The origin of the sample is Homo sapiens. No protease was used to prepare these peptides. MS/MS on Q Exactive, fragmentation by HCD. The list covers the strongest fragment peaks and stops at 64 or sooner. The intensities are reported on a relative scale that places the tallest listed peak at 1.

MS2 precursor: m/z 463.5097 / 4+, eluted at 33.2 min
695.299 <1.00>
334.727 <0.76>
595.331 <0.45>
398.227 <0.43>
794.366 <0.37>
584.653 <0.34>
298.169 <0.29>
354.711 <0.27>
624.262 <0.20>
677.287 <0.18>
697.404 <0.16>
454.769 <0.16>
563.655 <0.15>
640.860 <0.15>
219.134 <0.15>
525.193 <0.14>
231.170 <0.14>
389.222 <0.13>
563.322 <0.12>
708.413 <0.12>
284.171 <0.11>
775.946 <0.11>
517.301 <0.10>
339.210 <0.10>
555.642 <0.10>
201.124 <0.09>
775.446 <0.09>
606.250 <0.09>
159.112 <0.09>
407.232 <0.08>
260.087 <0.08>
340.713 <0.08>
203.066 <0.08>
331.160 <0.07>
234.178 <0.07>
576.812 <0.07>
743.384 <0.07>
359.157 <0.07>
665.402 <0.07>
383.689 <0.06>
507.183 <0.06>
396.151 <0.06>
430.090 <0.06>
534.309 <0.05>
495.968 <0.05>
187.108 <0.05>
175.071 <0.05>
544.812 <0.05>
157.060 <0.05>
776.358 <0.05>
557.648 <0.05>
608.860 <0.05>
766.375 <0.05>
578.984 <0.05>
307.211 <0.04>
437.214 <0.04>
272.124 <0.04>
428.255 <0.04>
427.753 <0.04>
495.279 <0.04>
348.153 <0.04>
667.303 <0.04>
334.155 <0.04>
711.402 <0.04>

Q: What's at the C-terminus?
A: Lysine, K.

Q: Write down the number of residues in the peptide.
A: 16 residues.

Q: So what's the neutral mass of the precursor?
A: 1850.010 Da, where the mass equals 4 times (m/z − 1.00728).

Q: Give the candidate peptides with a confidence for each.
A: VSDGVIKVFNDM[Oxidation]KVRK
Chance of being right: 0.99

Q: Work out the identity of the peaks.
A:
y5(2+)	339.210
y9(2+)	576.812
y10(2+)	640.860
y11(2+)	697.404
y13(2+)	775.446
y13(3+)	517.301
y14(3+)	555.642
y15(3+)	584.653
b2	187.108
b4	359.157
y5-CH4SO(2+)	307.211
y9-CH4SO(2+)	544.812
y10-CH4SO(2+)	608.860
y11-CH4SO(2+)	665.402
a2	159.112
a4	331.160
y13(2+) 13C	775.946

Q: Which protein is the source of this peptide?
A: Cofilin-1 (CFL1, P23528), residues 7 to 22.

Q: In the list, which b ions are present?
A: b2 and b4.

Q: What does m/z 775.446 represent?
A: Ion y13(2+) is the peak at m/z 775.446: the last 13 residues (GVIKVFNDMKVRK), charge 2+.

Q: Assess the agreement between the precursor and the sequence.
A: Using the theoretical m/z of 463.5094, one obtains an error of +0.7 ppm.